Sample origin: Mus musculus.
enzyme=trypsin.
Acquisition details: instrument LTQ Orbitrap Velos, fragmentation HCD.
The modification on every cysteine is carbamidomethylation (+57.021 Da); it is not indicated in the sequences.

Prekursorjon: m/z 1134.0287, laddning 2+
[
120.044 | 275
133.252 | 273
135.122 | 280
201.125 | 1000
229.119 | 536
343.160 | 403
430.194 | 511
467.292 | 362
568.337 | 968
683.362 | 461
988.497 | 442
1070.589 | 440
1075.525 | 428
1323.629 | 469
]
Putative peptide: DLNSQADSLM(ox)TSSAFDTSQVK(+6) 90%
Elemental formula: C86[13C]6H149N25O39S; Intensity explained: 86%; Protein: Spectrin alpha chain, non-erythrocytic 1 (Sptan1, P16546)
Identified fragments:
mz,ion
135.122,y1-H2O
201.125,a2
229.119,b2
343.160,b3
430.194,b4
467.292,y4
568.337,y5
683.362,y6
988.497,y9
1075.525,y10
1323.629,y12